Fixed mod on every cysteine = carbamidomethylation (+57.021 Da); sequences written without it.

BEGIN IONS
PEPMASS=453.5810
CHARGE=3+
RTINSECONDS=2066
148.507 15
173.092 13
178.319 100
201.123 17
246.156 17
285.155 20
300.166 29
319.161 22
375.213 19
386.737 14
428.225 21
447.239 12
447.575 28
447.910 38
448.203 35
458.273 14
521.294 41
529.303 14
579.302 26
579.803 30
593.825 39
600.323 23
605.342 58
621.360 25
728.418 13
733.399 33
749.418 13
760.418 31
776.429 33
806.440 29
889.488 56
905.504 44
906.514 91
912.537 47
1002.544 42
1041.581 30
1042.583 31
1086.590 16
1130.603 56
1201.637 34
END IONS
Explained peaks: 246.156: y2, 529.303: y9(2+), 593.825: y10(2+), 600.323: z5, 728.418: z6, 912.537: z8, 1041.581: z9, 521.294: z9(2+), 173.092: b2, 319.161: c3, 448.203: c4, 760.418: c7, 1002.544: c9, 1130.603: c10, 1201.637: c11, 1042.583: z9+H, 447.575: prec-H2O(3+), 447.910: prec-H2O(3+) M+1
Suggested sequence: ATEEAIKELQAR
Est. probability: 0.99
Competing matches: none found
Modifications: none | Precursor mass error: +0.8 ppm | Share of listed intensity explained: 44% | Bonds covered: 8 of 11 | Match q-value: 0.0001 | Residues whose order the peaks leave open: A1-T2, A5-I6, E8-L9
Likely co-fragmented peptide: VGQFVEVK [z=2] - 285.155: b3, 621.360: y5, 749.418: y6, 806.440: y7

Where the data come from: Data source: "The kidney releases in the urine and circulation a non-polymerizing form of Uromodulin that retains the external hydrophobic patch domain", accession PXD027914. Sample conditions: organism: Homo sapiens; method: Orbitrap Fusion Lumos, trypsin digest, EThcD. enzyme=trypsin. Fragmentation used: EThcD.